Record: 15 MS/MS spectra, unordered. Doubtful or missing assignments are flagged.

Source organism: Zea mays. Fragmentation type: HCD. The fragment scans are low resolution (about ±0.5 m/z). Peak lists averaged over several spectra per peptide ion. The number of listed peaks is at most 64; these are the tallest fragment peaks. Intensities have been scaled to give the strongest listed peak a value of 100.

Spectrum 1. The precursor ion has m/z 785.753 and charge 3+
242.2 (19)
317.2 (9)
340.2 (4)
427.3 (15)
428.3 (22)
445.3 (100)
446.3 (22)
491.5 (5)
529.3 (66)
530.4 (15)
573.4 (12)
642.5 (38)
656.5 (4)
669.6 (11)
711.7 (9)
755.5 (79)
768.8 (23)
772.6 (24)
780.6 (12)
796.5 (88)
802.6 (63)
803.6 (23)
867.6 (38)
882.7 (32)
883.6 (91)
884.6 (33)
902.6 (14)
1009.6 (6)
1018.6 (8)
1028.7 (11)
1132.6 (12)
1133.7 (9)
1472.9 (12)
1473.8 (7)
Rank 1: RWADIIKPGSVNTDPIFPSNK 90%
Intensity explained: 73%
Bonds covered: 9 of 20
Fragment matches: y4-H2O+ 427.3; y4-NH3+ 428.3; y4+ 445.3; y4+ iso1 446.3; b4+ 529.3; b4+ iso1 530.4; b5+ 642.5; b12++ 669.6; b6+ 755.5; b14-H2O++ 768.8; y7+ 802.6; y7+ iso1 803.6; b16++ 882.7; b7+ 883.6; b7+ iso1 884.6; a9+ 1009.6; y9+ 1018.6; y10+ 1132.6; y10+ iso1 1133.7; y14+ 1472.9; y14+ iso1 1473.8

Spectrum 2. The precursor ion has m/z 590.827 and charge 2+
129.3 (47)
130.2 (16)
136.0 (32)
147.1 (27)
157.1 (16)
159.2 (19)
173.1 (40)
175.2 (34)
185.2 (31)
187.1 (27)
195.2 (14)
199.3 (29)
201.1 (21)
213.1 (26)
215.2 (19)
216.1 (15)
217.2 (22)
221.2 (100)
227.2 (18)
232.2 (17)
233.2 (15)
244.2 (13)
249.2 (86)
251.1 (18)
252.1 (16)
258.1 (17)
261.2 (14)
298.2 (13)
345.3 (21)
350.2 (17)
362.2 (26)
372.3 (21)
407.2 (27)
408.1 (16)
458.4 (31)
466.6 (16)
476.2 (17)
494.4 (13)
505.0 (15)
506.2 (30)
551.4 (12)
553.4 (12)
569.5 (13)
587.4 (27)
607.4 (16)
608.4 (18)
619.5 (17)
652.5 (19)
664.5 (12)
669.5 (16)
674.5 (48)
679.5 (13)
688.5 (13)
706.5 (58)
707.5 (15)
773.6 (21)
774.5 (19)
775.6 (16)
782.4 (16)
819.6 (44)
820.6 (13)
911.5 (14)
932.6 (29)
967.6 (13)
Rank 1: TFLLSLVGHGH 99%
Intensity explained: 33%
Bonds covered: 8 of 10
Fragment matches: y2-H2O+ 195.2; y2+ 213.1; a2+ 221.2; b2+ 249.2; y3+ 350.2; b3+ 362.2; y4+ 407.2; y5+ 506.2; y6+ 619.5; y7+ 706.5; y7+ iso1 707.5; y8+ 819.6; y8+ iso1 820.6; y9+ 932.6

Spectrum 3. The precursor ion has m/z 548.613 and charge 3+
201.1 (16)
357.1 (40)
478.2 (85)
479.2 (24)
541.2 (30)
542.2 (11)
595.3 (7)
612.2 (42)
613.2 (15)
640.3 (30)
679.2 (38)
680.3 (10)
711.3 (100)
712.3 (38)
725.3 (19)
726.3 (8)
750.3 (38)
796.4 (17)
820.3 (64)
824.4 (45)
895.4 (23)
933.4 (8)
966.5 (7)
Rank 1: VPSGDLAALAAAESSER 90%
Intensity explained: 66%
Bonds covered: 6 of 16
Fragment matches: y4+ 478.2; y4+ iso1 479.2; a6+ 541.2; b7+ 640.3; b8+ 711.3; b8+ iso1 712.3; a9+ 796.4; y8+ 820.3; b9+ 824.4; b10+ 895.4; y9+ 933.4; b11+ 966.5

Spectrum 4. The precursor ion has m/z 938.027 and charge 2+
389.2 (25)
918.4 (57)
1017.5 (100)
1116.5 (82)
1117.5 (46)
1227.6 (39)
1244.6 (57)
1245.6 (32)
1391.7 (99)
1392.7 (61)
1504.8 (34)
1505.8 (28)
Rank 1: SIGLLFQVVDDILDVTK 90%
Intensity explained: 96%
Bonds covered: 6 of 16
Fragment matches: y8+ 918.4; y9+ 1017.5; y10+ 1116.5; y10+ iso1 1117.5; y11-NH3+ 1227.6; y11+ 1244.6; y11+ iso1 1245.6; y12+ 1391.7; y12+ iso1 1392.7; y13+ 1504.8; y13+ iso1 1505.8

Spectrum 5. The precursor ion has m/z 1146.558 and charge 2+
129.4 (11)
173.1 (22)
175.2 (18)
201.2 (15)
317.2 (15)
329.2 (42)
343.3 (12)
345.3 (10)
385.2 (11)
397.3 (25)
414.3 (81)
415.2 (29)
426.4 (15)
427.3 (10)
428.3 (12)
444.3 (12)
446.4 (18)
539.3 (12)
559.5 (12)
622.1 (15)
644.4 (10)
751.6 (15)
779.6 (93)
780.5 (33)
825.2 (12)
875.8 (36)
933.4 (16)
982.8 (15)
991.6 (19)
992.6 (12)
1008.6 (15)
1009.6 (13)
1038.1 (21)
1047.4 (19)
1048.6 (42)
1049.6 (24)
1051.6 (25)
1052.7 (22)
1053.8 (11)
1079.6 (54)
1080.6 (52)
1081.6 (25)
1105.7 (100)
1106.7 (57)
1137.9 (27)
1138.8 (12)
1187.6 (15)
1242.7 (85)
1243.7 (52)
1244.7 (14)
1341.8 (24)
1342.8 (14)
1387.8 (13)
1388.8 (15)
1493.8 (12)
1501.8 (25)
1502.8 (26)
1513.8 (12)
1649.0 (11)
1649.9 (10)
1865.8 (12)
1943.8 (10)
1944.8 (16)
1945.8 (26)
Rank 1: SIQVDTFC(+57.02)VHGGPDGYITGIR 99%
Intensity explained: 61%
Bonds covered: 16 of 20
Fragment matches: a2+ 173.1; y1+ 175.2; b2+ 201.2; b3+ 329.2; y3+ 345.3; b4+ 428.3; y4+ 446.4; y5+ 559.5; y12++ 622.1; b6+ 644.4; y14++ 751.6; y7+ 779.6; y7+ iso1 780.5; y15++ 825.2; y16++ 875.8; b8-H2O+ 933.4; y18++ 982.8; y9+ 991.6; y9+ iso1 992.6; y10+ 1048.6; y10+ iso1 1049.6; y11+ 1105.7; y11+ iso1 1106.7; prec-H2O++ 1137.9; b10+ 1187.6; y12+ 1242.7; y12+ iso1 1243.7; b11+ 1244.7; y13+ 1341.8; y13+ iso1 1342.8; y14+ 1501.8; y14+ iso1 1502.8; b14+ 1513.8; y15+ 1649.0; y15+ iso1 1649.9

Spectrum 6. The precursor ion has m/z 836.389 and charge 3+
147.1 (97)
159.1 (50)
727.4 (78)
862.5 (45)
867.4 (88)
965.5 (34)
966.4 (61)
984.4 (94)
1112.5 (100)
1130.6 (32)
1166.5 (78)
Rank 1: VLHFHNNMTGDEGAMYIAEMVK 60%
Fragment matches: y1+ 147.1; b7+ 862.5; a8+ or b17++ 965.5; y8+ 984.4; y10+ 1112.5

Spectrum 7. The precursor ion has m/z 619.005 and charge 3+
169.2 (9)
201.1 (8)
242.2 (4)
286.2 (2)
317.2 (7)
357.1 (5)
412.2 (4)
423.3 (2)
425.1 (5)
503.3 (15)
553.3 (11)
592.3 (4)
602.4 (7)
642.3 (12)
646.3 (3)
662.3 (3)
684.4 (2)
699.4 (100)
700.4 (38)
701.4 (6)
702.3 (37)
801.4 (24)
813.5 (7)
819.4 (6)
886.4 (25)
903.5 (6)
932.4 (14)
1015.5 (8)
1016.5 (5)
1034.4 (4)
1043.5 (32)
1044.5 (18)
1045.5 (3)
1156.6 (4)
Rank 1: RLDEMGVEIIPVDAGIK 90%
Intensity explained: 69%
Bonds covered: 7 of 16
Fragment matches: y3+ 317.2; a3+ 357.1; y5+ 503.3; y6+ 602.4; y13-H2O++ 662.3; b6-H2O+ 684.4; y7+ 699.4; y7+ iso1 700.4; b6+ 702.3; b7+ 801.4; a9+ 1015.5; b9+ 1043.5; b9+ iso1 1044.5; b10+ 1156.6

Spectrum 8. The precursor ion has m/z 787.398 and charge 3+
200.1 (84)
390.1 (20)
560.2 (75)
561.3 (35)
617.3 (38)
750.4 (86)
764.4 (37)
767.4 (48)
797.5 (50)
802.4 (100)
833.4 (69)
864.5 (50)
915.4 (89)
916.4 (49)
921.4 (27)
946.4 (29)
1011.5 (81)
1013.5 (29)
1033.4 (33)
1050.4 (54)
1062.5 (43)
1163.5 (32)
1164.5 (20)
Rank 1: TGPINLGNPGEFTM(+15.99)LELAENVK 90%
Intensity explained: 64%
Bonds covered: 9 of 21
Fragment matches: y5+ 560.2; y5+ iso1 561.3; b8-NH3+ 750.4; b8+ 767.4; y14++ 797.5; y7+ 802.4; b9+ 864.5; y8+ 915.4; y8+ iso1 916.4; b10+ 921.4; b11+ 1050.4; y9+ 1062.5; y10+ 1163.5; y10+ iso1 1164.5

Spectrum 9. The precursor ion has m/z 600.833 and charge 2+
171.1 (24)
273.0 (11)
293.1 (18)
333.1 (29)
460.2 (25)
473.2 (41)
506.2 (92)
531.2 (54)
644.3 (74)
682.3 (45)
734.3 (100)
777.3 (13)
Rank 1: TDAGIVLAVADR 90%
Intensity explained: 31%
Bonds covered: 3 of 11
Fragment matches: y2-NH3+ 273.0; y4+ 460.2; y5+ 531.2; y6+ 644.3

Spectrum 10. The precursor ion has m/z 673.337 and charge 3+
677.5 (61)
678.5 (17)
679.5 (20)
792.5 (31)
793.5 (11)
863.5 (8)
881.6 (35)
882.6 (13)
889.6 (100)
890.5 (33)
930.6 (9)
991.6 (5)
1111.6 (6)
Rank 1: THVDILSDFTPDFGANLR 90%
Intensity explained: 87%
Bonds covered: 5 of 17
Fragment matches: y6+ 677.5; y6+ iso1 678.5; b6+ 679.5; y7+ 792.5; y7+ iso1 793.5; b8-H2O+ 863.5; b8+ 881.6; b8+ iso1 882.6; y8+ 889.6; b10-H2O+ 1111.6

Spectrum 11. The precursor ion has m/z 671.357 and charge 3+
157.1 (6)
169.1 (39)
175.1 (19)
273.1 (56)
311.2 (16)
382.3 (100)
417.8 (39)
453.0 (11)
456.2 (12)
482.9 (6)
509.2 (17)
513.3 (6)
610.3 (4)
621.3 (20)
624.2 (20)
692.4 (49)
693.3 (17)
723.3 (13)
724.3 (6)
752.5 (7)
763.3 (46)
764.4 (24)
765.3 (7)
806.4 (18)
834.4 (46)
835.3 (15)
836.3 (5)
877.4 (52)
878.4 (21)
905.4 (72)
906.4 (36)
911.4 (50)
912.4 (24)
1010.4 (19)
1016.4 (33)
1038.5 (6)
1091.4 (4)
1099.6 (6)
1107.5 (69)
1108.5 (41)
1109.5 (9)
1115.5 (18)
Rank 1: RPPAGAAAAAAPVSTVDAYQK 99%
Intensity explained: 71%
Bonds covered: 10 of 20
Fragment matches: b7++ 311.2; b9++ 382.3; b10++ 417.8; b11++ 453.0; y8++ 456.2; y4+ 509.2; b7+ 621.3; y5+ 624.2; b8+ 692.4; b8+ iso1 693.3; y6+ 723.3; y6+ iso1 724.3; b17++ 752.5; b9+ 763.3; b9+ iso1 764.4; b10+ 834.4; b10+ iso1 835.3; b11+ 905.4; b11+ iso1 906.4; y8+ 911.4; y8+ iso1 912.4; y9+ 1010.4; y10+ 1107.5; y10+ iso1 1108.5

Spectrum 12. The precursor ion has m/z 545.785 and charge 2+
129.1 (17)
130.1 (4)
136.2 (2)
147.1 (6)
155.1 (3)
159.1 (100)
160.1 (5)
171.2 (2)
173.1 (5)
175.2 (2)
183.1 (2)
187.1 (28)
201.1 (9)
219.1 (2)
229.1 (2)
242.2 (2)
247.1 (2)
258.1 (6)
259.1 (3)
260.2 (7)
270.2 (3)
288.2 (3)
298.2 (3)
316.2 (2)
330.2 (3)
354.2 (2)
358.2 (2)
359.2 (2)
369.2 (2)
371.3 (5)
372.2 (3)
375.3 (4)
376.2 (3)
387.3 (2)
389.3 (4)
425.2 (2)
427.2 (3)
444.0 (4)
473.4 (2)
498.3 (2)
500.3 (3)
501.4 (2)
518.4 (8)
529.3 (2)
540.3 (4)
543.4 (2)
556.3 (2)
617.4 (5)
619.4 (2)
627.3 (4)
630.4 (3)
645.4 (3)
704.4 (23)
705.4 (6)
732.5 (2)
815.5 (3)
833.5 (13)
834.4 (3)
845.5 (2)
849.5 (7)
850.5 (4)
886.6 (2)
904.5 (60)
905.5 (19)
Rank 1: SVAESVEELK 99%
Intensity explained: 72%
Bonds covered: 8 of 9
Fragment matches: y1-H2O+ 129.1; y1+ 147.1; a2+ 159.1; b2+ 187.1; y2-H2O+ 242.2; b3+ 258.1; y2+ 260.2; b4-H2O+ 369.2; y3-H2O+ 371.3; b4+ 387.3; y3+ 389.3; y4-H2O+ 500.3; y4+ 518.4; y5+ 617.4; y6+ 704.4; y6+ iso1 705.4; y7-H2O+ 815.5; y7+ 833.5; y7+ iso1 834.4; y8-H2O+ 886.6; y8+ 904.5; y8+ iso1 905.5

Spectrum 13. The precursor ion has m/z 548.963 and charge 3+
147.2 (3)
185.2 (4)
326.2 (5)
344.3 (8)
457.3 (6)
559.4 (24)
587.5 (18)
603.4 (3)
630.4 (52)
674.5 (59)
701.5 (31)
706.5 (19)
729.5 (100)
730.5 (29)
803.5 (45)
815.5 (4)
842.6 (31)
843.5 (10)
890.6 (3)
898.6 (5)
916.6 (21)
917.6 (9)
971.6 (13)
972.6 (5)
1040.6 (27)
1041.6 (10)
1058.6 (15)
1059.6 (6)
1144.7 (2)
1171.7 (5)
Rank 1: RLC(+57.02)EAVLESIIGER 99%
Intensity explained: 92%
Bonds covered: 7 of 13
Source protein: Chalcone--flavanone isomerase (CHI, Q08704)
Fragment matches: y3-NH3+ 344.3; y4-NH3+ 457.3; b4+ 559.4; y5+ 587.5; b5+ 630.4; y6+ 674.5; a6+ 701.5; b6+ 729.5; b6+ iso1 730.5; y7+ 803.5; b7+ 842.6; b7+ iso1 843.5; y8-H2O+ 898.6; y8+ 916.6; y8+ iso1 917.6; b8+ 971.6; b8+ iso1 972.6; b9-H2O+ 1040.6; b9-H2O+ iso1 1041.6; b9+ 1058.6; b9+ iso1 1059.6; b10+ 1171.7

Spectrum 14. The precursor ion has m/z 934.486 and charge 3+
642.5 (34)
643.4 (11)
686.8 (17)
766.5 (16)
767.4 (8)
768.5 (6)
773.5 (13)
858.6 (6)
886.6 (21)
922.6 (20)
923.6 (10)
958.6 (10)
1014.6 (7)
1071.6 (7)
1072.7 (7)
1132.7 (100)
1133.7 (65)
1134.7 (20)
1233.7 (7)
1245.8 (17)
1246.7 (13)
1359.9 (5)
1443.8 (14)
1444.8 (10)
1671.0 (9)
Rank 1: RGEADIMIAGGTEAAIIPIGVGGFVAC(+57.02)R 90%
Intensity explained: 88%
Bonds covered: 11 of 27
Fragment matches: b6+ 642.5; b6+ iso1 643.4; b14++ 686.8; y7+ 766.5; y7+ iso1 767.4; b7+ 773.5; a8+ 858.6; b8+ 886.6; y9+ 922.6; y9+ iso1 923.6; y20++ 958.6; b10+ 1014.6; b11+ 1071.6; y11+ 1132.7; y11+ iso1 1133.7; y12+ 1245.8; y12+ iso1 1246.7; b15+ 1443.8; b15+ iso1 1444.8

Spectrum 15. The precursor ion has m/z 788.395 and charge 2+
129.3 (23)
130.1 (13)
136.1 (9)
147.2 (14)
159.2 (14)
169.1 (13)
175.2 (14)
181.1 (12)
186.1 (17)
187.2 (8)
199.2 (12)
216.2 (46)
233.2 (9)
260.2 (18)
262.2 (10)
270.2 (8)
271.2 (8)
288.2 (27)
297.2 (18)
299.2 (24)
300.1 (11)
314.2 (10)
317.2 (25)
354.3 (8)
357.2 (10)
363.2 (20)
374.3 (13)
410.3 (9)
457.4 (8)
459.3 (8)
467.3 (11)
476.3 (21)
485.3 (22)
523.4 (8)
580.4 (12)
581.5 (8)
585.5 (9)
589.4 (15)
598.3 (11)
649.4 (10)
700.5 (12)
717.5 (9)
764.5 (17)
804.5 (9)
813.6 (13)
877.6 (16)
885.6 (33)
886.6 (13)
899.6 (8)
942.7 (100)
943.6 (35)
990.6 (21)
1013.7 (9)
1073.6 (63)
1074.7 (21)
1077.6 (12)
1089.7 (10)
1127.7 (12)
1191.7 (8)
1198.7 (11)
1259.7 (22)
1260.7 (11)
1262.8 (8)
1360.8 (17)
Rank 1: SQTWMGPAQIITDK 99%
Intensity explained: 54%
Bonds covered: 11 of 13
Fragment matches: y1+ 147.2; Imm-W 159.2; b2-NH3+ 199.2; b2+ 216.2; y2+ 262.2; b3-H2O+ 299.2; b3+ 317.2; y3+ 363.2; y4-NH3+ 459.3; y4+ 476.3; b4-H2O+ 485.3; y5+ 589.4; y6-NH3+ 700.5; y6+ 717.5; y8+ 885.6; y8+ iso1 886.6; y9+ 942.7; y9+ iso1 943.6; y10+ 1073.6; y10+ iso1 1074.7; y11+ 1259.7; y11+ iso1 1260.7; y12+ 1360.8